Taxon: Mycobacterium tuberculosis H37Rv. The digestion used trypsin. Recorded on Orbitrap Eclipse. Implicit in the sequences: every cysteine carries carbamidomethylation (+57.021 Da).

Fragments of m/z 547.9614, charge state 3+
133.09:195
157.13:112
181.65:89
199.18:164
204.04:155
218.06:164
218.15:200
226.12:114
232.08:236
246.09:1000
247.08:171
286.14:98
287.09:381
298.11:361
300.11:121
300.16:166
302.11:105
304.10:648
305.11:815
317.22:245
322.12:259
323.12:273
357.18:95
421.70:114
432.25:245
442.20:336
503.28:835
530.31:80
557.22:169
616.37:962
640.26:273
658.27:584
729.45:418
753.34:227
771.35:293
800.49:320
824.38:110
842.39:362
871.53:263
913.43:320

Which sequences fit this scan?
DPQTDTIAALIADVAK (prob. 98%)

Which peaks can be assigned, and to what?
y2 = 218.15, y3 = 317.22, y4 = 432.25, y5 = 503.28, y6 = 616.37, y7 = 729.45, y8 = 800.49, y9 = 871.53, b4 = 442.20, b5 = 557.22, b6 = 658.27, b7 = 771.35, b8 = 842.39, b9 = 913.43, b6-H2O = 640.26, b7-H2O = 753.34, b8-H2O = 824.38, internal-PQ = 226.12, internal-ADV = 286.14, internal-IAD = 300.16, internal-ADVA = 357.18

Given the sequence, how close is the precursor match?
That is an error of +0.2 ppm, since the calculated m/z is 547.9613.

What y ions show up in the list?
y2, y3, y4, y5, y6, y7, y8 and y9.

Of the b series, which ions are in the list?
b4, b5, b6, b7, b8 and b9.

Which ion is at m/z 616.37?
Identity of m/z 616.37: y6 - the last 6 residues (IADVAK), charge 1+.